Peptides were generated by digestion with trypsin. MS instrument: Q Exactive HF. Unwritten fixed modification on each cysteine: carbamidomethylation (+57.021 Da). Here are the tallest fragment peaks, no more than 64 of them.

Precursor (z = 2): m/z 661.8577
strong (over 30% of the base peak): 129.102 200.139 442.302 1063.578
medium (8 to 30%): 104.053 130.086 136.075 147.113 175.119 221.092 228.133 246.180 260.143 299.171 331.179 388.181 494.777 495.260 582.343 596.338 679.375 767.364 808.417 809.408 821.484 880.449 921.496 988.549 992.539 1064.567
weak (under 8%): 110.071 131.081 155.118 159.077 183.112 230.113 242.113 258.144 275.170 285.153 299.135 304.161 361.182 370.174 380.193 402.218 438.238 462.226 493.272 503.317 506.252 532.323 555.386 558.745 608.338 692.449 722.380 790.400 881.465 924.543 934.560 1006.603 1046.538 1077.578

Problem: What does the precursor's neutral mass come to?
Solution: Computed: 1321.701 Da. Method: (m/z − 1.00728) × 2.

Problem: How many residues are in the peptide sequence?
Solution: A total of 12 residues.

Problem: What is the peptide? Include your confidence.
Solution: MKAAIEALGYQK
Conf.: 99%
Other contenders: none close

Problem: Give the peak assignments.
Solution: 104.05 immonium M, 129.10 y1-H2O, 130.09 y1-NH3, 136.08 immonium Y, 147.11 y1, 258.14 y2-NH3, 260.14 b2, 275.17 y2, 331.18 b3, 402.22 b4, 438.24 y3, 495.26 y4, 596.34 y11(2+), 608.34 y5, 679.38 y6, 790.40 y7-H2O, 808.42 y7, 921.50 y8, 992.54 y9, 1046.54 y10-NH3, 1063.58 y10